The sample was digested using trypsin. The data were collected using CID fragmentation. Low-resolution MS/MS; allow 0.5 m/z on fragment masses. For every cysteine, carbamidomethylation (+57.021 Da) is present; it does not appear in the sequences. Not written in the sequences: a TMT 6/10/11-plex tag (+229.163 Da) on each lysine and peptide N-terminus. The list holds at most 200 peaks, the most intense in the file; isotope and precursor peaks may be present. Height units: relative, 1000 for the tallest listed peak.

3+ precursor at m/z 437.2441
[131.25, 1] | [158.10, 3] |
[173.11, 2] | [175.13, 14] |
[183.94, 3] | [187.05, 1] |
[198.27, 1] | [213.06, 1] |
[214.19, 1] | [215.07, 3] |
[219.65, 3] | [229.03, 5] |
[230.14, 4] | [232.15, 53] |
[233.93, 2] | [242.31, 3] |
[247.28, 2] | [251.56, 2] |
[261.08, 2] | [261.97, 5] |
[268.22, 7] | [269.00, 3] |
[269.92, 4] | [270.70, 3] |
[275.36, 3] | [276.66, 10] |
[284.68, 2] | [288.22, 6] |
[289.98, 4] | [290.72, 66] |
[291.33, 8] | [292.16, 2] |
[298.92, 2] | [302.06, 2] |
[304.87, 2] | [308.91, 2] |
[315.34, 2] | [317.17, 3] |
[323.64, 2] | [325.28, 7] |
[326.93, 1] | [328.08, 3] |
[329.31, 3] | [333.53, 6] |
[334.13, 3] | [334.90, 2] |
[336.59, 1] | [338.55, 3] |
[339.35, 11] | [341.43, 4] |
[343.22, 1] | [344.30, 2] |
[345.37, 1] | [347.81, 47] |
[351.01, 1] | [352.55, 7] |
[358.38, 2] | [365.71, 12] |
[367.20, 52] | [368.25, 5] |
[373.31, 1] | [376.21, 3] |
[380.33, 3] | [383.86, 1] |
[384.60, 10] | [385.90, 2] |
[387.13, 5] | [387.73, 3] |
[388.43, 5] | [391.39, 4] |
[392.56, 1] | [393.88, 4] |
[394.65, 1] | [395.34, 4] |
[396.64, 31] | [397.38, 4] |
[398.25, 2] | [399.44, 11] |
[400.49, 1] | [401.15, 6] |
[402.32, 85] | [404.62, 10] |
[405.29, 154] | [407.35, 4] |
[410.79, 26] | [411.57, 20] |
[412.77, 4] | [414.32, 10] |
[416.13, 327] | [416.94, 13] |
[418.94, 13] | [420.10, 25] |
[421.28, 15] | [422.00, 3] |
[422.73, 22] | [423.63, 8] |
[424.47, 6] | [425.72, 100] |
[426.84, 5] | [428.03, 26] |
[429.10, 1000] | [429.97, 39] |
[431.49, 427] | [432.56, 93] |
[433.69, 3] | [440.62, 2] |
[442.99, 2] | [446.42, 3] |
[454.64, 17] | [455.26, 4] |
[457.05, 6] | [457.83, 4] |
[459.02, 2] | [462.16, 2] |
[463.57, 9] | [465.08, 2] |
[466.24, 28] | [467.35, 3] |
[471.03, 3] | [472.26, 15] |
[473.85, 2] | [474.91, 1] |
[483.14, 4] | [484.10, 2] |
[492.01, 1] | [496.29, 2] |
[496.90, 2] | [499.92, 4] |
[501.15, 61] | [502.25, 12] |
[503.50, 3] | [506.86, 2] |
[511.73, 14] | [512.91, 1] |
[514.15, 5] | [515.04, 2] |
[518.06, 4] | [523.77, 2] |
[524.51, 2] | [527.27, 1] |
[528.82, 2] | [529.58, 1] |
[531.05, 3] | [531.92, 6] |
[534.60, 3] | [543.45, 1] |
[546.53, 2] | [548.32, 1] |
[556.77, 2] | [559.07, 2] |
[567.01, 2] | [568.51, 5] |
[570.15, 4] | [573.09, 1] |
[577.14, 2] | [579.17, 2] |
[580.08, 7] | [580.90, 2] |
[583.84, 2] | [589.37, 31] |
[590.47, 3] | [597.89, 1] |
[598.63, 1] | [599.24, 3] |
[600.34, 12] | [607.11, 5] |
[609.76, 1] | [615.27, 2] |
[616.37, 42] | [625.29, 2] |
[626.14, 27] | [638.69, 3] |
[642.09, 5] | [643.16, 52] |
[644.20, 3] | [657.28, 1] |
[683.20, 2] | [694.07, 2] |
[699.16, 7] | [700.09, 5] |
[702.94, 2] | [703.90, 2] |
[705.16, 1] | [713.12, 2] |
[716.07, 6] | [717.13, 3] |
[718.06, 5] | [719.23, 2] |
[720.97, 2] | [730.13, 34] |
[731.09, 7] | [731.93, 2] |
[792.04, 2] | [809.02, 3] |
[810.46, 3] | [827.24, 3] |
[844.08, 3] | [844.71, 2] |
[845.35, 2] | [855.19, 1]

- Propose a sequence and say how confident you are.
  HVNNDVNLR (secure, 99%)

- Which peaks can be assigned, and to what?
  431.49,prec-H2O³⁺
405.29,b5²⁺
402.32,y3
290.72,b3²⁺
501.15,y4
367.20,b1
347.81,b4²⁺
616.37,y5
466.24,b2
422.73,y7²⁺
502.25,y4 iso1
368.25,b1 iso1
467.35,b2 iso1

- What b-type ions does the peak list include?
  b1, b2, b3, b4 and b5.

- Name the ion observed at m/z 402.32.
  Ion: y3. m/z: 402.32. Corresponds to the last 3 residues (NLR), charge 1+.

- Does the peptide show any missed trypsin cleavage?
  None.